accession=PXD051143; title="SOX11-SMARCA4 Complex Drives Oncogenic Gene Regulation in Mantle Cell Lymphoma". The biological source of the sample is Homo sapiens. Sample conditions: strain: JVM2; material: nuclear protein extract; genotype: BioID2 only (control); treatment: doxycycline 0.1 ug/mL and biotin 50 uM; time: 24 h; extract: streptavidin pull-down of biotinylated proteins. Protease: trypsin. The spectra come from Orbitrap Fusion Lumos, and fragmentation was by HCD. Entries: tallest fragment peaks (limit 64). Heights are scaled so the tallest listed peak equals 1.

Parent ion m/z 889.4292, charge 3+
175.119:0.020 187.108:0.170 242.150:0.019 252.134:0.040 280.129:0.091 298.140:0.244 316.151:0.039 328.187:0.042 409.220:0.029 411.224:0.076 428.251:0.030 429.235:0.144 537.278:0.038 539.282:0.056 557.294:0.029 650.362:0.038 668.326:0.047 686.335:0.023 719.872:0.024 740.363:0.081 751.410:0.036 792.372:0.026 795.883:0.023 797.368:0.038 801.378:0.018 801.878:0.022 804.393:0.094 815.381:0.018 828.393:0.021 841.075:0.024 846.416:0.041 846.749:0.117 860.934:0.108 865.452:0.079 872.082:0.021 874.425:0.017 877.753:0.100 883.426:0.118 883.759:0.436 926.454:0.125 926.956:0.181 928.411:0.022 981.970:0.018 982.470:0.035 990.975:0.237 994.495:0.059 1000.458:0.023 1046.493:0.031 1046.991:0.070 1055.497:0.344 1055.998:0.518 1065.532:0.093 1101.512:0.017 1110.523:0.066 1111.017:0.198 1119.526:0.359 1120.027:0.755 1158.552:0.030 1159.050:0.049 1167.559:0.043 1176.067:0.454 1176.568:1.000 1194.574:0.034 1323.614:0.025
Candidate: EK[Carboxymethyl]LQEEMLQREEAENTLQSFR [medium]
Precursor neutral mass: 2665.266 Da
Fragment annotation: 175.12 y1; 242.15 int(LQ); 298.14 b2-H2O; 316.15 b2; 409.22 y3; 411.22 b3-H2O; 428.25 int(K[Carboxymethyl]LQ); 429.24 b3; 537.28 y4; 539.28 b4-H2O; 557.29 b4; 650.36 y5; 668.33 b5-H2O; 686.34 b5; 740.36 y12++; 751.41 y6; 792.37 b12-H2O++; 795.88 y13-NH3++; 797.37 b6-H2O; 801.38 b12++; 801.88 b12++ 13C; 804.39 y13++; 815.38 b6; 846.42 y20+++; 846.75 y20+++ 13C; 860.93 y14++; 865.45 y7; 883.43 precursor-H2O+++; 883.76 precursor-NH3+++; 926.45 y15++; 926.96 y15++ 13C; 928.41 b7-H2O; 981.97 y16-H2O++; 982.47 y16-NH3++; 990.98 y16++; 994.50 y8; 1000.46 b16-NH3++; 1046.49 y17-H2O++; 1046.99 y17-NH3++; 1055.50 y17++; 1056.00 y17++ 13C; 1065.53 y9; 1110.52 y18-H2O++; 1111.02 y18-NH3++; 1119.53 y18++; 1120.03 y18++ 13C; 1167.56 y19-NH3++; 1176.07 y19++; 1176.57 y10-H2O; 1194.57 y10; 1323.61 y11